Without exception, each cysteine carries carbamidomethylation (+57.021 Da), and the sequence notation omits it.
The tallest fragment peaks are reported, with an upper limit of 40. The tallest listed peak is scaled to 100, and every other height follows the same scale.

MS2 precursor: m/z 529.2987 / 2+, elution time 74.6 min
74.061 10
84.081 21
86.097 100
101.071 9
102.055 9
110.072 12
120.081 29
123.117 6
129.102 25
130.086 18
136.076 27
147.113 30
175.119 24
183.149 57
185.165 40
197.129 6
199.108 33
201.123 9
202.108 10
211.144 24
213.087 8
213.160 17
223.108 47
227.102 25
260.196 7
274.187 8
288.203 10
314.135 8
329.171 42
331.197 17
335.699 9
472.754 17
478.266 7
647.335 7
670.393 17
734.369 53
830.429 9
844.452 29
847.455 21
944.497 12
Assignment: IPISTEEIR
Posterior probability: 99%
Modified residues: none | Molecular formula: C46H80N12O16 | Calculated monoisotopic mass: 1056.5815 Da | Backbone bonds with an ion: 6 of 8 | Protein: HTH OST-type domain-containing protein (lotr-1, A5Z2T6) | Position in protein: 56-64 | Species: Caenorhabditis elegans | Order taken from the database: T5-E7
Labelled peaks: imm. T = 74.061, imm. L/I = 86.097, imm. E = 102.055, y1 = 175.119, a2 = 183.149, b2 = 211.144, y2 = 288.203, y8(2+) = 472.754, y5 = 647.335, y6 = 734.369, y7-NH3 = 830.429, y7 = 847.455, y8 = 944.497

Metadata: The study's record names Caenorhabditis elegans and Homo sapiens. Enzyme used for proteolysis: trypsin. How were the spectra acquired? On Q Exactive HF, using HCD.